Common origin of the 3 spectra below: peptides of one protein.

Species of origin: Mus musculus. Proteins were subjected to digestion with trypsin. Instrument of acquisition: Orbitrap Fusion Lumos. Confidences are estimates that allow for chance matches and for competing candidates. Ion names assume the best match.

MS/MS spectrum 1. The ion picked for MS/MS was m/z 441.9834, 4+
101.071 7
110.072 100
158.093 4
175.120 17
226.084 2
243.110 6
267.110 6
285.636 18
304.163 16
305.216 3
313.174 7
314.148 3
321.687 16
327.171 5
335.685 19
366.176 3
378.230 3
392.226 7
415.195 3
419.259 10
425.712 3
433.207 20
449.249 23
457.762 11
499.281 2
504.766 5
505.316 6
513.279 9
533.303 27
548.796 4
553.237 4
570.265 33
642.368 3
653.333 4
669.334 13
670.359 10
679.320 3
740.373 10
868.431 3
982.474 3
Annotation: 175.120 y(1) +R, 304.163 y(2) +E, 433.207 y(3) +E, 570.265 y(4) +H, 285.636 y(4)++, 669.334 y(5) +V, 740.373 y(6) +A, 868.431 y(7) +Q, 982.474 y(8) +N, 419.259 b(1) +[+304.2071]-N, 533.303 b(2) +N, 670.359 b(3) +H, 335.685 b(3)++, 392.226 b(4)++ +L, 449.249 b(5)++ +N, 513.279 b(6)++ +Q, 548.796 b(7)++ +A, 158.093 y(1)-NH3, 415.195 y(3)-H2O, 553.237 y(4)-NH3, 425.712 y(7)-H2O++, 653.333 b(3)-NH3, 327.171 b(3)-NH3++, 504.766 b(6)-NH3++, 642.368 a(3), 243.110 int. NQ, 267.110 int. HE, 314.148 int. NQA, 366.176 int. VHE, 101.071 imm Q, 110.072 imm H, 305.216 intact tag
Possible identities: {"[+304.2071]-NNHLNQAVHEER": "99%"}

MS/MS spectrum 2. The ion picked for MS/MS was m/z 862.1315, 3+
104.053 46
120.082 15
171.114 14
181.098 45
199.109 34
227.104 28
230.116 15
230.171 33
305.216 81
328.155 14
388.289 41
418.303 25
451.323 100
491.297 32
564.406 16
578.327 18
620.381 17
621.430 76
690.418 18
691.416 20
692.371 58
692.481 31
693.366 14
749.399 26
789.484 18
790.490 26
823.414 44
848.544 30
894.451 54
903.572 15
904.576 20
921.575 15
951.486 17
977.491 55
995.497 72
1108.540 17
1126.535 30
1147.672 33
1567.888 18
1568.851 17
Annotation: 451.323 y(1) +K[+304.2071], 564.406 y(2) +I, 621.430 y(3) +G, 921.575 y(6) +TQA, 1147.672 y(8) +PE, 491.297 b(1) +[+304.2071]-W, 578.327 b(2) +S, 692.371 b(3) +N, 823.414 b(4) +M, 894.451 b(5) +A, 995.497 b(6) +T, 1126.535 b(7) +M, 977.491 b(6)-H2O, 1108.540 b(7)-H2O, 171.114 int. GI, 181.098 int. PT-H2O, 199.109 int. PT, 227.104 int. PE, 230.116 int. TQ, 328.155 int. PET, 104.053 imm M, 305.216 intact tag
Possible identities: {"[+304.2071]-WSNMATMPTLPETQAGIK[+304.2071]": "99%"}

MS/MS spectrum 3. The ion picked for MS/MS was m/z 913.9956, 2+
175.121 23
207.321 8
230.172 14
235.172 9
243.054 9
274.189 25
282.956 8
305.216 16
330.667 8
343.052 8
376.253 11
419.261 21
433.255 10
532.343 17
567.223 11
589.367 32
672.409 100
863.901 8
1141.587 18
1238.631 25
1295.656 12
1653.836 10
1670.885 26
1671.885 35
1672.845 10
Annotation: 175.121 y(1) +R, 274.189 y(2) +V, 672.409 y(6), 1141.587 y(10), 1238.631 y(11) +P, 1295.656 y(12) +G, 419.261 b(2) +[+304.2071]-GG, 532.343 b(3) +I, 589.367 b(4) +G, 305.216 intact tag
Possible identities: {"[+304.2071]-GGIGPPPC[+57.0215]DGVLEVR": "99%"}

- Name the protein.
  RalA-binding protein 1 (Ralbp1, Q62172).

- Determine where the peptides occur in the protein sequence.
  WSNMATMPTLPETQAGIK (382-399), NNHLNQAVHEER (570-581), GGIGPPPCDGVLEVR (615-629).

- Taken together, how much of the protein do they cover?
  Residues covered: 45; residues in the protein: 648; coverage: 7%.